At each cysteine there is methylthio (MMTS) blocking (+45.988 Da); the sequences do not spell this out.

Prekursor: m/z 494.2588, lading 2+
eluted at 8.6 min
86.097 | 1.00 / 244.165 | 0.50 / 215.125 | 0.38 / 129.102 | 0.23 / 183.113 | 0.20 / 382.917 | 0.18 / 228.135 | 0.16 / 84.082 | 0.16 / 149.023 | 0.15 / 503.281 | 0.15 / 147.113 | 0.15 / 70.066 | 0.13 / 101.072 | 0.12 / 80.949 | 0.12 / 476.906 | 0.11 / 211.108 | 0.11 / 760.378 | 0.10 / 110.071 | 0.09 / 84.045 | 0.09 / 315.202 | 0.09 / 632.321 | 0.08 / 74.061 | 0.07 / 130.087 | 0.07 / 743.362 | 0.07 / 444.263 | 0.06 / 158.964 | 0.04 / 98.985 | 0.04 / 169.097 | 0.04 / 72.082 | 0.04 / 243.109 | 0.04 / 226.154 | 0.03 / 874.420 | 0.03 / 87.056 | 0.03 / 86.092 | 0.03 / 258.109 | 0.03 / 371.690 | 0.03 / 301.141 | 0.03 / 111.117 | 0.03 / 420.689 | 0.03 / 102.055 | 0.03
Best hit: LNQESTAPK (prob. 99%)
Molecular formula: C41H70N12O16; Matched intensity: 70%; Protein match: Mediator of DNA damage checkpoint protein 1 (MDC1, Q14676); Location: 1886-1894
What each peak is: P immonium 70.066 | T immonium 74.061 | E-H2O immonium 84.045 | K-NH3 immonium 84.082 | L/I immonium 86.097 | N immonium 87.056 | Q immonium 101.072 | E immonium 102.055 | y_1-H2O 129.102 | y_1-NH3 130.087 | y_1 147.113 | internal AP 169.097 | b_2-NH3 211.108 | y_2-H2O 226.154 | b_2 228.135 | internal NQ 243.109 | y_2 244.165 | internal QE 258.109 | y_3 315.202 | y_7-H2O++ 371.690 | y_5 503.281 | y_6 632.321 | y_7-NH3 743.362 | y_7 760.378 | y_8 874.420

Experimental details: The sample was sourced from Homo sapiens. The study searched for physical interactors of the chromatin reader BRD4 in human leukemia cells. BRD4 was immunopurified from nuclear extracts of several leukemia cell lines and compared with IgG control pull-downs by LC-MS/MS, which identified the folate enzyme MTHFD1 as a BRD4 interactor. The sample: material: nuclear extract of leukemia cells; extract: BRD4 immunopurification, on-bead digest. Peptides were produced with trypsin as the protease. Fragmentation: HCD; instrument: Q Exactive.